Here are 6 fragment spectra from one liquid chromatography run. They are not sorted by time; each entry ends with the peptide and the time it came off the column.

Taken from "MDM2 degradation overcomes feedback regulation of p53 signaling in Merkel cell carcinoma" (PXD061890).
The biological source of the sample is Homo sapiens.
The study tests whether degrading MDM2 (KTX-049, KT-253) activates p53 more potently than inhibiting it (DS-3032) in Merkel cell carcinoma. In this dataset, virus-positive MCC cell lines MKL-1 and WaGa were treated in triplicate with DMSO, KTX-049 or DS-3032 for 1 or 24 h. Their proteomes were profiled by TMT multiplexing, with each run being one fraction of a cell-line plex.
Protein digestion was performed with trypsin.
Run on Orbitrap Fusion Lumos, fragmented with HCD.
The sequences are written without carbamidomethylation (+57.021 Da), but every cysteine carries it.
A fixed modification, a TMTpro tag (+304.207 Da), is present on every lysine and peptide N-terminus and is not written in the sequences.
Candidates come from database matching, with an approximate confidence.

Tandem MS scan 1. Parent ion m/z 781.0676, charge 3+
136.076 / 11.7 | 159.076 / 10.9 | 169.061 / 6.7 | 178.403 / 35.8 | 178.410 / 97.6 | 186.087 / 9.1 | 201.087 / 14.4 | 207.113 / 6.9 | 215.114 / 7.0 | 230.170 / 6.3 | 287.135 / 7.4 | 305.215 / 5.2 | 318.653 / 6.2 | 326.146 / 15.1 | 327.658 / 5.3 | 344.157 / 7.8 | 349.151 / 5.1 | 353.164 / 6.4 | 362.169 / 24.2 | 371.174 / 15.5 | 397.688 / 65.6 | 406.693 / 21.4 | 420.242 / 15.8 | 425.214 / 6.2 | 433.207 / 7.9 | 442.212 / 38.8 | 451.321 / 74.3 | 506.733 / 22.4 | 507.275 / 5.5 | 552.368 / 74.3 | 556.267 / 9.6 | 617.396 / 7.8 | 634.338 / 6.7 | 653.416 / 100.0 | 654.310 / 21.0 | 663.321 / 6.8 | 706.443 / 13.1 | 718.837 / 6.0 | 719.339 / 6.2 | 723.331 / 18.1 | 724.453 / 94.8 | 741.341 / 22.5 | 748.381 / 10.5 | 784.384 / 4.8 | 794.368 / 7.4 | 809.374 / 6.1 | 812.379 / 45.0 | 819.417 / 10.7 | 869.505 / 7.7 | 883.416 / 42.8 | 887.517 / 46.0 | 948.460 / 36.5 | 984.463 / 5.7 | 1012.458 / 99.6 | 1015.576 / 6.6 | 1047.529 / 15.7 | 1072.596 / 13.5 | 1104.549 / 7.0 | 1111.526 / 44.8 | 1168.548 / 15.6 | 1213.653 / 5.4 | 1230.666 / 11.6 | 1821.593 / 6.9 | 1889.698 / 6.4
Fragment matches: 136.076 immonium Y, 159.076 int. SA, 186.087 int. GQ, 201.087 int. AE, 287.135 int. TGQ, 305.215 tag ion, 344.157 int. GTGQ, 349.151 int. GQY, 420.242 b1, 451.321 y1, 507.275 b2, 552.368 y2, 653.416 y3, 654.310 b3, 706.443 y4-H2O, 723.331 b4-H2O, 724.453 y4, 741.341 b4, 748.381 b5-CH4SO, 784.384 a5, 794.368 b5-H2O, 812.379 b5, 819.417 b6-CH4SO, 869.505 y5-H2O, 883.416 b6, 887.517 y5, 948.460 b7-CH4SO, 984.463 a7, 1012.458 b7, 1015.576 y6, 1047.529 b8-CH4SO, 1072.596 y7, 1104.549 b9-CH4SO, 1111.526 b8, 1168.548 b9, 1230.666 y9
Candidate peptides:
1) DSM(+15.99)SAAEVGTGQYATTK	confident, 99%
Eluted at 18.0 min

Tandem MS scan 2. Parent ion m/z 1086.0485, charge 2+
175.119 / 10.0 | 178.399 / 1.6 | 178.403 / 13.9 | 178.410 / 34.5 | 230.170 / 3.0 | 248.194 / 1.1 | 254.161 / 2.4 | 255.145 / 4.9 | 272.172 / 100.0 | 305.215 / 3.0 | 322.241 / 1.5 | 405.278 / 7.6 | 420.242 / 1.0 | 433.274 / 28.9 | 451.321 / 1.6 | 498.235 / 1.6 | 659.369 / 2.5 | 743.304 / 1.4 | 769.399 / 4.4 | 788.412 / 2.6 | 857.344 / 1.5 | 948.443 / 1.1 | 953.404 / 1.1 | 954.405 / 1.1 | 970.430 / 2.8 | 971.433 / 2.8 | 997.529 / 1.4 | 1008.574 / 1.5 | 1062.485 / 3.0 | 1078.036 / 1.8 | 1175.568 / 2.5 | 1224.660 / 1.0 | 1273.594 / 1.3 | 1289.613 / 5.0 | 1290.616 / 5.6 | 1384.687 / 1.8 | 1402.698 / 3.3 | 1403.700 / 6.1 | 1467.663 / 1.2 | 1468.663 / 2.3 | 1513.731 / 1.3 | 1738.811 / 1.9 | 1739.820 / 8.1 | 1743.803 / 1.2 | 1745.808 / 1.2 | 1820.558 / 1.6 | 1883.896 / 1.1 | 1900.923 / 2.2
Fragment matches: 175.119 y1, 254.161 y2-H2O, 255.145 y2-NH3, 272.172 y2, 305.215 tag ion, 405.278 a1, 433.274 b1, 498.235 int. PVWD, 659.369 b3, 743.304 int. PEECNL, 769.399 y6, 788.412 b4, 948.443 b5, 1062.485 b6, 1175.568 b7, 1289.613 b8, 1290.616 b8 M+1, 1384.687 b9-H2O, 1402.698 b9, 1738.811 y14
Candidate peptides:
1) QPEECNLNLPVWDPR	confident, 99%
Eluted at 59.1 min

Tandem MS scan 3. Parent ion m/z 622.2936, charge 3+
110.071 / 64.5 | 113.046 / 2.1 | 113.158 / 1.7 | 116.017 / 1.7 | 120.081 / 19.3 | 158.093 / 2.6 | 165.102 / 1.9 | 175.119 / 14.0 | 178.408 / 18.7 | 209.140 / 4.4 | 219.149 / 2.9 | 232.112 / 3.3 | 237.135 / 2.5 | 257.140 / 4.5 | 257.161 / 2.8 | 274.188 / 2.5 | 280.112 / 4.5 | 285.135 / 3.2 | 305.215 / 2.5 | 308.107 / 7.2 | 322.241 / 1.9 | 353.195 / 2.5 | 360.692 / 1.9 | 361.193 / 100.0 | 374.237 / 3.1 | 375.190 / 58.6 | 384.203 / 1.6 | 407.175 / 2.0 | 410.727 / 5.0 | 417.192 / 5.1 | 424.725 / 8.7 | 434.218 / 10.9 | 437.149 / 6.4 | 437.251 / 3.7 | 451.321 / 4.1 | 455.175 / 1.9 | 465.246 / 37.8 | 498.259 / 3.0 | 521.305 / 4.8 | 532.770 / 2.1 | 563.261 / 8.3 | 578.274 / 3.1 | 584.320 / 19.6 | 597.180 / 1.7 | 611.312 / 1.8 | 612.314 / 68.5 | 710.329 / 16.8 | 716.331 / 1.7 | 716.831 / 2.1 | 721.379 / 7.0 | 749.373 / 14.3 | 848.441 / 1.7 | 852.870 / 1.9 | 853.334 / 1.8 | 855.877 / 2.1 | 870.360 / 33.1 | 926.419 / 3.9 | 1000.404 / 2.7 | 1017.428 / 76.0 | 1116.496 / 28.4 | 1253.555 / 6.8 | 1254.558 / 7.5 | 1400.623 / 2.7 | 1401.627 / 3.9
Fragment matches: 110.071 immonium H, 120.081 immonium F, 158.093 y1-NH3, 175.119 y1, 209.140 int. HV-CO, 237.135 int. HV, 257.140 int. FH-CO, 257.161 y2-NH3, 274.188 y2, 280.112 int. FC-CO, 285.135 int. FH, 305.215 tag ion, 308.107 int. FC, 375.190 b3++, 384.203 int. FHV, 407.175 int. VFC, 417.192 y3-NH3, 424.725 b4++, 434.218 y3, 437.149 int. CFE, 437.251 a1, 455.175 int. FCF, 465.246 b1, 498.259 b5++, 563.261 y4, 578.274 b6++, 584.320 a2, 597.180 int. CFEC, 612.314 b2, 710.329 y5, 716.331 b8++, 716.831 b8++ M+1, 721.379 a3, 749.373 b3, 848.441 b4, 853.334 y6-NH3, 870.360 y6, 1000.404 y7-NH3, 1017.428 y7, 1116.496 y8, 1253.555 y9, 1254.558 y9 M+1, 1400.623 y10, 1401.627 y10 M+1
Candidate peptides:
1) CFHVFCFECVR	confident, 99%
Eluted at 53.0 min

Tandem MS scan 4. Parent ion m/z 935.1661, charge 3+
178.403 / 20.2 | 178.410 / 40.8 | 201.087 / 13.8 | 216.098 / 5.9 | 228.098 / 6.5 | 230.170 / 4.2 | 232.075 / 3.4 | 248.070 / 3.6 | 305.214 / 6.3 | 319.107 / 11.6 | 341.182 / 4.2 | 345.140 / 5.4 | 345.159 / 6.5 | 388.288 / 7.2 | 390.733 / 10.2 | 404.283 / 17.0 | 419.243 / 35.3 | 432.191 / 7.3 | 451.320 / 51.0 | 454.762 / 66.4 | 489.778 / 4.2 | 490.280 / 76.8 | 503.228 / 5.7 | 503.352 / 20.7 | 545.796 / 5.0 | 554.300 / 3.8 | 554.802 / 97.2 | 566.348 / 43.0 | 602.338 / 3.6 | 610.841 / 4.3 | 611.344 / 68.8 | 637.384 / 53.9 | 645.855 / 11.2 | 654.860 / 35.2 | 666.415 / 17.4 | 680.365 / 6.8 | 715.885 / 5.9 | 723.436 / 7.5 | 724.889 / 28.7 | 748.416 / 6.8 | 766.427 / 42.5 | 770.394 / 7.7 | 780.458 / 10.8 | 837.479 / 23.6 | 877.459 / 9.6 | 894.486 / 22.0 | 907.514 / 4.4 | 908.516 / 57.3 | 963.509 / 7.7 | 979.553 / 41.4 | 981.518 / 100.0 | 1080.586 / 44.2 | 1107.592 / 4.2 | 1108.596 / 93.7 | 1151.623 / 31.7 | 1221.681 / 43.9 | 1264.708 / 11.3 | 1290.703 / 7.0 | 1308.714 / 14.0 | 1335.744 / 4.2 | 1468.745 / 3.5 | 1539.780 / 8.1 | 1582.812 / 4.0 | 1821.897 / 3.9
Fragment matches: 201.087 int. AE, 216.098 int. SQ, 232.075 int. CA, 248.070 int. SC, 305.214 tag ion, 319.107 int. SCA, 345.140 int. SQE, 345.159 int. CAL, 404.283 b1, 432.191 int. ISCA, 451.320 y1, 503.352 b2, 566.348 y2, 637.384 y3, 666.415 b3, 723.436 b4, 748.416 y4-H2O, 766.427 y4, 780.458 b5, 837.479 b6, 877.459 y5-NH3, 894.486 y5, 908.516 b7, 963.509 y6-H2O, 979.553 b8, 981.518 y6, 1080.586 y7, 1108.596 b9, 1151.623 y8, 1221.681 b10, 1264.708 y9, 1290.703 b11-H2O, 1308.714 b11, 1335.744 y10, 1468.745 b12, 1539.780 b13, 1582.812 y12
Candidate peptides:
1) VVYGGGAAEISCALAVSQEADK	confident, 99%
Eluted at 70.1 min

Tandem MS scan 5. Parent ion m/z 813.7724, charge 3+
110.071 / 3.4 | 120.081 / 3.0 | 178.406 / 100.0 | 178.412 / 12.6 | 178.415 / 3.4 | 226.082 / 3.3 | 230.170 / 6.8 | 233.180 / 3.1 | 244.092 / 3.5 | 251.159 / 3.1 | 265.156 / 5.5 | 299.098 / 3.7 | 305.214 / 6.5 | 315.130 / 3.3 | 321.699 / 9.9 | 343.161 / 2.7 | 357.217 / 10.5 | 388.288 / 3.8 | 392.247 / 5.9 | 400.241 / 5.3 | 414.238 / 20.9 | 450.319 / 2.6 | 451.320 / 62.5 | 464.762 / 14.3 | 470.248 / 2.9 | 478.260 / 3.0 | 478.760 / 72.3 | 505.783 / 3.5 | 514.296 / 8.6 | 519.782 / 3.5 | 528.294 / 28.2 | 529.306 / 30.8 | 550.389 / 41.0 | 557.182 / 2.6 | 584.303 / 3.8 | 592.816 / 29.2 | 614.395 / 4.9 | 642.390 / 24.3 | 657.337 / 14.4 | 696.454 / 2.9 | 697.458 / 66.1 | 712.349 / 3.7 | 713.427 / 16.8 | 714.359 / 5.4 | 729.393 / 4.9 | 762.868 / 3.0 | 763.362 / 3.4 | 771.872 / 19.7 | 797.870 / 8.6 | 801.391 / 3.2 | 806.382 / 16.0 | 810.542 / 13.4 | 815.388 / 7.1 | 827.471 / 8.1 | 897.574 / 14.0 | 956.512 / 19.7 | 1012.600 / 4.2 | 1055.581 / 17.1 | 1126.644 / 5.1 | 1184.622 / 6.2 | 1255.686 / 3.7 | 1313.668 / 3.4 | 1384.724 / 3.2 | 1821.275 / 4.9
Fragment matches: 110.071 immonium H, 120.081 immonium F, 226.082 int. NE-H2O, 244.092 int. NE, 265.156 b2++, 305.214 tag ion, 315.130 int. ANE, 321.699 b3++, 343.161 int. NEV, 357.217 b4++, 392.247 b1, 414.238 b5++, 451.320 y1, 470.248 b6-NH3++, 478.760 b6++, 519.782 b7-NH3++, 528.294 b7++, 529.306 b2, 550.389 y2, 584.303 b8-NH3++, 592.816 b8++, 614.395 a3, 642.390 b3, 657.337 b9++, 697.458 y3, 713.427 b4, 714.359 b10++, 762.868 b11-H2O++, 763.362 b11-NH3++, 771.872 b11++, 806.382 b12-H2O++, 810.542 y4, 815.388 b12++, 827.471 b5, 897.574 y5, 956.512 b6, 1012.600 y6, 1055.581 b7, 1126.644 y7, 1184.622 b8, 1255.686 y8, 1313.668 b9, 1384.724 y9
Candidate peptides:
1) SHIANEVEENDSIFVK	confident, 99%
Eluted at 44.9 min

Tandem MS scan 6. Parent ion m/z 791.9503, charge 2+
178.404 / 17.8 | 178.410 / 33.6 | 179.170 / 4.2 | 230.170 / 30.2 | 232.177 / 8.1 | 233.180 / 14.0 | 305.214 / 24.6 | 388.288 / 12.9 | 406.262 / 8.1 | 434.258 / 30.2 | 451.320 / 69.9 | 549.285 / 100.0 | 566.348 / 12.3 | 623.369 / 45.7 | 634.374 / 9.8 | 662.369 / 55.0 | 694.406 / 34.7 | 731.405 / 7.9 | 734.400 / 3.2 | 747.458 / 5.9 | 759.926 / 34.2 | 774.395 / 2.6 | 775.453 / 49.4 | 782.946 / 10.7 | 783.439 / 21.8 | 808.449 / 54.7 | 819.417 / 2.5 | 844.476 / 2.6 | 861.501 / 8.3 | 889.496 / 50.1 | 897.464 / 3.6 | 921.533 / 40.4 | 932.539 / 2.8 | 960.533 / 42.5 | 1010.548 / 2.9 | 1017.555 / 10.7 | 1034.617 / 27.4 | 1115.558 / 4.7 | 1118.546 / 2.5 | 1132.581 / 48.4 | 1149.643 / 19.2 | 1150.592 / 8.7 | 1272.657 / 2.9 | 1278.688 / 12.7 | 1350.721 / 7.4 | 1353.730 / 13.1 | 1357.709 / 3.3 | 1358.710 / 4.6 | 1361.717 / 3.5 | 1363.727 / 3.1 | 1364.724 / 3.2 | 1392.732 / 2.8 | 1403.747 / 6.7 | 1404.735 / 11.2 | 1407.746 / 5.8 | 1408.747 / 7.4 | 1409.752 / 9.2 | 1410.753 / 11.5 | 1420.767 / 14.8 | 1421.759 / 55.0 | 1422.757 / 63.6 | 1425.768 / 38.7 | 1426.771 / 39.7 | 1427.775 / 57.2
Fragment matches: 305.214 tag ion, 406.262 a1, 434.258 b1, 451.320 y1, 549.285 b2, 566.348 y2, 623.369 y3, 634.374 a3, 662.369 b3, 694.406 y4, 747.458 a4, 775.453 b4, 782.946 parent-H2O++, 783.439 parent-NH3++, 808.449 y5, 861.501 a5, 889.496 b5, 921.533 y6, 932.539 a6, 960.533 b6, 1017.555 b7, 1034.617 y7, 1115.558 b8-NH3, 1132.581 b8, 1149.643 y8
Candidate peptides:
1) EDILNAGDK	confident, 99%
Eluted at 32.4 min